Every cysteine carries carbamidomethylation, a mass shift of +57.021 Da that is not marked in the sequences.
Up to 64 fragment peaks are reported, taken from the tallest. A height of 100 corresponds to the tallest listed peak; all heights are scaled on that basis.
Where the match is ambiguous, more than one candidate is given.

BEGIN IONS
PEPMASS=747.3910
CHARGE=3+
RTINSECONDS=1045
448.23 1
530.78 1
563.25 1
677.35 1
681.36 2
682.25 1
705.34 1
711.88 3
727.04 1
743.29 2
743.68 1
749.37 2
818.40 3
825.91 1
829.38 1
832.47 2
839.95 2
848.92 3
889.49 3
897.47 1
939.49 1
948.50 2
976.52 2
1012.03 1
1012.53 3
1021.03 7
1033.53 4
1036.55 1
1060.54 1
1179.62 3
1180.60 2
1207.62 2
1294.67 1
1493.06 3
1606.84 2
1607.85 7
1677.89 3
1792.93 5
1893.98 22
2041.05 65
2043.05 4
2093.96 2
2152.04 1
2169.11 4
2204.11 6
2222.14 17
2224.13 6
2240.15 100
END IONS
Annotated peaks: 832.47 y6, 889.49 y7, 976.52 y8, 1033.53 y9, 1180.60 y10, 1294.67 y11, 711.88 y12 2+, 1606.84 y14, 1677.89 y15, 1792.93 y16, 1893.98 y17, 2041.05 y18, 1021.03 y18 2+, 2169.11 y19, 563.25 b5, 818.40 b8, 1060.54 b10, 530.78 b10 2+, 1207.62 b11, 1012.03 y18-H2O 2+, 1012.53 y18-NH3 2+, 2152.04 y19-NH3, 1179.62 a11, 2240.15 precursor
Interpretation: AQFTDAAIKNFGSGWTWLVK - 99%
Modifications: none | Mass error: +3.8 ppm | Share of listed intensity explained: 78% | Bonds covered: 13 of 19 | Protein: Superoxide dismutase [Fe] (sodB, P0AGD5) | Organism: Escherichia coli

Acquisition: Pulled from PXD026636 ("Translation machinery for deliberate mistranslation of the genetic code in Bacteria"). The sample analysed here came from Escherichia coli. Sample conditions: material: affinity-purified GFP-mCherry reporter protein; extract: trypsin and chymotrypsin digest. Protease for the digest: trypsin. Spectra were acquired on timsTOF Pro.